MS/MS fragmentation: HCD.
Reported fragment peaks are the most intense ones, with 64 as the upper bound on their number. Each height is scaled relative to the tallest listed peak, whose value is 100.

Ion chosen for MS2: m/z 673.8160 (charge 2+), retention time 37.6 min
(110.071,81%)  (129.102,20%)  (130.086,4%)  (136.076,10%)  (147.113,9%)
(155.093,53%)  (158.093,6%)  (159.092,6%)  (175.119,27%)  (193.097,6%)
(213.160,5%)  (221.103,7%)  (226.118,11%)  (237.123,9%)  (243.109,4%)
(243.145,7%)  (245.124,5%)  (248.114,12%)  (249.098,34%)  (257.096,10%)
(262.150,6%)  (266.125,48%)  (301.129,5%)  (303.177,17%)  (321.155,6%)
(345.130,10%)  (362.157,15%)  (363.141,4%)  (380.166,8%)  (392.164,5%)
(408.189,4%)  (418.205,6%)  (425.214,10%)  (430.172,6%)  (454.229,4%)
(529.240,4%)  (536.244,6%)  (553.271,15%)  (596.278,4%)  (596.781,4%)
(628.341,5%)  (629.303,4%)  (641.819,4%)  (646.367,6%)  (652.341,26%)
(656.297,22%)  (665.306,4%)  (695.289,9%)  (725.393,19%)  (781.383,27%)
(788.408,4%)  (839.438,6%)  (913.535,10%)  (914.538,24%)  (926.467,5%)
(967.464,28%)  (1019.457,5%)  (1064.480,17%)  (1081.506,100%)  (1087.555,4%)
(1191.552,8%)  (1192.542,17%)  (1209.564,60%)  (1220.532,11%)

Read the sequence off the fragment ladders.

The precursor appears at m/z 673.8160 with charge 2+; its neutral mass is 1345.617 Da.

y series from the C-terminal end, starting value H2O + H+ (19.018):
y1 175.119: +156.101 = R
y2 262.150: +87.031 = S
y3 425.214: +163.064 = Y
y4 553.271: +128.057 = Q
y5 652.341: +99.070 = V
y6 781.383: +129.042 = E
y7 967.464: +186.081 = W
y8 1081.506: +114.042 = N
y9 1209.564: +128.058 = Q
Delta (MH+ - last y): 137.06 = H

b-ion series, N-terminus onward, starting at 1.007 (a proton):
b2 266.125: +265.118 = a gap consistent with H + Q
b3 380.166: +114.041 = N
b5 695.289: +315.123 = a gap consistent with E + W

Matched peptide: HQNWEVQYSR. Calculated mass: 1345.616 Da.

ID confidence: secure
Ions assigned: 175.119 -> y1, 262.150 -> y2, 425.214 -> y3, 553.271 -> y4, 652.341 -> y5, 781.383 -> y6, 967.464 -> y7, 1081.506 -> y8, 1209.564 -> y9, 266.125 -> b2, 380.166 -> b3, 695.289 -> b5, 158.093 -> y1-NH3, 245.124 -> y2-NH3, 408.189 -> y3-NH3, 536.244 -> y4-NH3, 1064.480 -> y8-NH3, 1191.552 -> y9-H2O, 1192.542 -> y9-NH3, 596.278 -> y9-H2O 2+, 248.114 -> b2-H2O, 249.098 -> b2-NH3, 362.157 -> b3-H2O, 363.141 -> b3-NH3, 665.306 -> prec-NH3 2+, 243.109 -> internal QN, 301.129 -> internal NW, 430.172 -> internal NWE, 529.240 -> internal NWEV, 110.071 -> H immonium, 136.076 -> Y immonium, 159.092 -> W immonium, 596.781 -> y9-H2O 2+ M+1